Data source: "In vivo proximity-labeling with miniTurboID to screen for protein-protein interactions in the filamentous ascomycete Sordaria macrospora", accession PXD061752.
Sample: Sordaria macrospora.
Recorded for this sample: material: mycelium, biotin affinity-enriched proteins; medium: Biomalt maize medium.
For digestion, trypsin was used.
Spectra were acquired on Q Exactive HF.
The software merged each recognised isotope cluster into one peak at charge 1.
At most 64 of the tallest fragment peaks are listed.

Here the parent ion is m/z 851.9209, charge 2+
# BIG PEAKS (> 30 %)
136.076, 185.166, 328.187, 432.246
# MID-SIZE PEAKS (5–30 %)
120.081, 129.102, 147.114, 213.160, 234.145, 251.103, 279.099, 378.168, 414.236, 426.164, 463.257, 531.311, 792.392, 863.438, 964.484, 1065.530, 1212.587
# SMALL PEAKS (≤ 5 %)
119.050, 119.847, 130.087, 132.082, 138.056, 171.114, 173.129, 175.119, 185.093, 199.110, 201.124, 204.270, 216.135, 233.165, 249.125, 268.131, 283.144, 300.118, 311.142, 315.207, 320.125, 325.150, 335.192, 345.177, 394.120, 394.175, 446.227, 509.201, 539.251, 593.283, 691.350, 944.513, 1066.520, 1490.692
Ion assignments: 147.114 (y1+ +K); 234.145 (y2+ +S); 335.192 (y3+ +T); 432.246 (y4+ +P); 531.311 (y5+ +V); 691.350 (y6+ +C[Carbamidomethyl]); 792.392 (y7+ +T); 863.438 (y8+ +A); 964.484 (y9+ +T); 1065.530 (y10+ +T); 1212.587 (y11+ +F); 1490.692 (y13+ +DY); 213.160 (b2+ +LV); 328.187 (b3+ +D); 129.102 (y1-H2O+); 130.087 (y1-NH3+); 216.135 (y2-H2O+); 414.236 (y4-H2O+); 185.166 (a2+); 171.114 (internal PT-CO); 199.110 (internal PT); 249.125 (internal FT); 251.103 (internal DY-CO); 279.099 (internal DY); 283.144 (internal YF-CO); 311.142 (internal YF); 378.168 (internal VDY); 426.164 (internal DYF); 120.081 (imm. F); 136.076 (imm. Y)
Ranked matches:
- LVDYFTTATC[Carbamidomethyl]VPTSK [0.99]
Elemental formula: C76H119N17O25S
Monoisotopic mass: 1701.8284 Da
Explained intensity: 88%
Backbone bonds with an ion: 13 of 14
Organism: Sordaria macrospora
Order not fixed by the main ion series: L1-V2